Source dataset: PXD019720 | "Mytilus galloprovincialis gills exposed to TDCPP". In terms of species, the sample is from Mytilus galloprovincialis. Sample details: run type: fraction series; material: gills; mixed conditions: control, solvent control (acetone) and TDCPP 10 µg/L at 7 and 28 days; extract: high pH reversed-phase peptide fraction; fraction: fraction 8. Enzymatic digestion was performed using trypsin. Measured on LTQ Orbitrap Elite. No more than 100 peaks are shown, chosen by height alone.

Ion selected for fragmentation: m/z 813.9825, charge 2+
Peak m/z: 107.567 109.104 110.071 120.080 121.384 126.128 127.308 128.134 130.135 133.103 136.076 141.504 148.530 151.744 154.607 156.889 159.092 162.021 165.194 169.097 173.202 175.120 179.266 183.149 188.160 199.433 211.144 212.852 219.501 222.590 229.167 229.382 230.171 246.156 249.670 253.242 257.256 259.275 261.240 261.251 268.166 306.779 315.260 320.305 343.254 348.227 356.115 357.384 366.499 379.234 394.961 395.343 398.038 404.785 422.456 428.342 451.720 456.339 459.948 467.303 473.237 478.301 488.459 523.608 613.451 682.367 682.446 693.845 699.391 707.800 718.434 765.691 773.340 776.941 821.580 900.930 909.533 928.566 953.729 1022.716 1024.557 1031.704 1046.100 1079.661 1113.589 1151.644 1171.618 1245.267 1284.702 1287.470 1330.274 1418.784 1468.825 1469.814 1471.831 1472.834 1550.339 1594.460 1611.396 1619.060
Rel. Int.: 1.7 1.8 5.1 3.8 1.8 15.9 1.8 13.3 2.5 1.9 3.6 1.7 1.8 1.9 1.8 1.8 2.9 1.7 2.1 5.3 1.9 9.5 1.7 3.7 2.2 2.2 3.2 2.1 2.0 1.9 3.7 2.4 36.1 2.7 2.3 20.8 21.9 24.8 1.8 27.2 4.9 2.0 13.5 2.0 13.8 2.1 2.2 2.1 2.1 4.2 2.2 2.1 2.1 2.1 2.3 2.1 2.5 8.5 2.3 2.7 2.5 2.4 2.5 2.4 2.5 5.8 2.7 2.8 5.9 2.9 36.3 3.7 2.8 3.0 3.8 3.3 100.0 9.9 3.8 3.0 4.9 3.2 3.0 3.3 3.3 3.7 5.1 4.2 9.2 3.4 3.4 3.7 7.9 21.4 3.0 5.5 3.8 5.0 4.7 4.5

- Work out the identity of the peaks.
  175.12 y(1)
246.16 y(2)
699.39 y(6)
909.53 y(8)
1024.56 y(9)
1171.62 y(10)
1284.70 y(11)
343.25 b(1)
456.34 b(2)
718.43 b(4)
928.57 b(6)
682.37 y(6)-NH3
315.26 a(1)
428.34 a(2)
268.17 PAV internal
379.23 PLPA internal
473.24 LFDP internal
478.30 PLPAV internal
120.08 imm. F
159.09 imm. W
230.17 cleaved tag
126.13 reporter
128.13 reporter
130.14 reporter

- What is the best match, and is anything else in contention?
  [TMT6plex]-ILFDPLPAVWAR
Match probability: 0.99

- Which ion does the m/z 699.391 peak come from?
  m/z 699.391: y(6), the last 6 residues (PAVWAR), charge 1+.

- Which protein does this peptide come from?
  Dynein axonemal heavy chain 7 (MGAL_10B016039, A0A8B6FCI2), residues 3930 to 3941.

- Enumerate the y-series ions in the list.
  y1, y2, y6, y8, y9, y10 and y11.